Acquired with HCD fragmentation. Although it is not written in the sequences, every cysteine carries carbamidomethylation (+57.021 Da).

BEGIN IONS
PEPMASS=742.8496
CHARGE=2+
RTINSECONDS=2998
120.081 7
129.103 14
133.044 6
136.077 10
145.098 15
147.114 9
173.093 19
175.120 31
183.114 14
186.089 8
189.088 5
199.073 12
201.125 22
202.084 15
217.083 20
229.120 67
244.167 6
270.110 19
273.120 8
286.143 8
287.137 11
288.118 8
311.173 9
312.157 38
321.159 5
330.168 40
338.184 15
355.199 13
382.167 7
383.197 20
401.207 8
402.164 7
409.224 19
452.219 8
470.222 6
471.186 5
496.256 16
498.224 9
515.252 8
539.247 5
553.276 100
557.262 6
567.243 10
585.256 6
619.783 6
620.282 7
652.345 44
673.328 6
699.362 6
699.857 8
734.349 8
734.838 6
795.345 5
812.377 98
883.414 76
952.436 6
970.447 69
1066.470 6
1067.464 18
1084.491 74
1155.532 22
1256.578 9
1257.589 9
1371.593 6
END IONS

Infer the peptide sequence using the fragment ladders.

For precursor m/z 742.8496 and charge 2+: neutral mass 1483.685 Da.

Reading the y ions from the C-terminus, with water plus a proton (19.018) as the start:
y1 175.120: +156.102 = R
y2 338.184: +163.064 = Y
y3 409.224: +71.040 = A
y4 496.256: +87.032 = S
y5 553.276: +57.020 = G
y6 652.345: +99.069 = V
y7 812.377: +160.032 = C(+57.02)
y8 883.414: +71.037 = A
y9 970.447: +87.033 = S
y10 1084.491: +114.044 = N
y11 1155.532: +71.041 = A
y12 1256.578: +101.046 = T
y13 1371.593: +115.015 = D
Delta (MH+ - last y): 113.10 = L/I

b ions, from the N-terminus, starting at a proton (1.007):
b2 229.120: +228.113 = tentatively D + L/I, or E + V, or M + P, order unknown
b3 330.168: +101.048 = T
b4 401.207: +71.039 = A
b5 515.252: +114.045 = N

matched_peptide = IDTANSACVGSAYR; calculated_mass = 1483.673 Da. The steps do not tell L from I, so the letters chosen there are not shown by the ladders.

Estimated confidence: 0.99
Peaks accounted for: y5 (553.276) | y7 (812.377) | y8 (883.414) | y10 (1084.491) | y9 (970.447) | b2 (229.120) | y6 (652.345) | b3 (330.168) | b3-H2O (312.157) | y1 (175.120) | y11 (1155.532) | a2 (201.125) | b4-H2O (383.197) | DT internal (217.083) | TA internal (173.093) | DTA-H2O internal (270.110) | y3 (409.224) | y10-NH3 (1067.464) | y4 (496.256) | TA-CO internal (145.098) | y2 (338.184) | NS internal (202.084) | DT-H2O internal (199.073) | TAN internal (287.137) | imm(Y) (136.077) | y12+i (1257.589) | b5-NH3 (498.224) | y12 (1256.578) | ANS internal (273.120) | AN internal (186.089) | DTA internal (288.118) | b4 (401.207) | b5 (515.252) | y12-NH3(2+) (620.282) | DTAN internal (402.164) | y12-H2O(2+) (619.783) | imm(C(cam)) (133.044) | y10-H2O (1066.470) | b6-NH3 (585.256) | y9-H2O (952.436) | y13 (1371.593) | y2-NH3 (321.159) | DT-CO internal (189.088) | y7-NH3 (795.345)